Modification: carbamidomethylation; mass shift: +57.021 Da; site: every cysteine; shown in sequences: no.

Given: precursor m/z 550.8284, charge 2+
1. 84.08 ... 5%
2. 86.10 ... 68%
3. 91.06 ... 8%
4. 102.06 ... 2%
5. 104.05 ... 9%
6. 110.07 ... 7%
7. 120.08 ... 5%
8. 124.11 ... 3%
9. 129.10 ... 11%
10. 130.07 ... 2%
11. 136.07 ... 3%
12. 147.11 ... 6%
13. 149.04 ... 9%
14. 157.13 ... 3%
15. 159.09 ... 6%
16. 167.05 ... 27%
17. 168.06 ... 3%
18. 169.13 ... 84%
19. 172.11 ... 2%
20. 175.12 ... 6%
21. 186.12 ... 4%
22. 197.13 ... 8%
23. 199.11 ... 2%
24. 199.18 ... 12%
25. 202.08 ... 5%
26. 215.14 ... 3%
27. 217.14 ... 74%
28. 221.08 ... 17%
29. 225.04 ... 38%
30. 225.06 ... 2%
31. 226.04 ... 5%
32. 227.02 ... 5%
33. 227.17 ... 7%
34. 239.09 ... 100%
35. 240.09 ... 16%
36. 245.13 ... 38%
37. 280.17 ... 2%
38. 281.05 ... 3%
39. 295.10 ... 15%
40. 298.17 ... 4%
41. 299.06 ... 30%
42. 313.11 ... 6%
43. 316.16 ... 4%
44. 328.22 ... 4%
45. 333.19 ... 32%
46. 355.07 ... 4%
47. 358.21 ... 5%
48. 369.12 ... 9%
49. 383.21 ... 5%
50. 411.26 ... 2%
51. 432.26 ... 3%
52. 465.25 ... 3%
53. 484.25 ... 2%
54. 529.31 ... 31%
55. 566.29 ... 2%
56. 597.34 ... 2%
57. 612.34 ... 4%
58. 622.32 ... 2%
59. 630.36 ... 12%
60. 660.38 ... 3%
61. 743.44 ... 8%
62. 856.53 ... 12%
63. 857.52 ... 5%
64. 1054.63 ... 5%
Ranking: {"LMLITPVWK": "99%"}
PTMs: none | Molecular formula: C54H89N11O11S | Monoisotopic mass: 1099.6464 Da | Error: -3.7 ppm | Intensity explained: 42% | Bonds covered: 7 of 8 | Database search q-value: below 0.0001 | Protein match: Putative Proline iminopeptidase (NITMOv2_3217, A0A0K2GFI6) | Location: 115-123 | Taxon: Nitrospira moscoviensis | Precursor neutral mass: 1099.642 Da
Fragment annotation: y1 147.11, y2 333.19, y3 432.26, y4 529.31, y5 630.36, y6 743.44, y7 856.53, b2 245.13, b3 358.21, y1-H2O 129.10, y2-NH3 316.16, y5-H2O 612.34, a2 217.14, internal TPV-H2O 280.17, internal TPV 298.17, internal LIT 328.22, internal PVW 383.21, internal ITPV 411.26, internal TPVW 484.25, imm(K-NH3) 84.08, imm(L/I) 86.10, imm(M) 104.05, imm(W) 159.09

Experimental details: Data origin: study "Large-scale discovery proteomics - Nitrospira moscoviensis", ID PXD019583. The sample was obtained from Nitrospira moscoviensis. Conditions of this sample: run type: fraction series; strain: M-1; genome: NZ_CP011801.1; material: cells; medium: NOB mineral salts medium with nitrite; setting: membrane bioreactor, steady state; extract: soluble protein fraction, high pH reversed-phase fractionated; fraction: high pH fraction 8. The digest was prepared with trypsin. Tandem mass spectra were obtained on Q Exactive.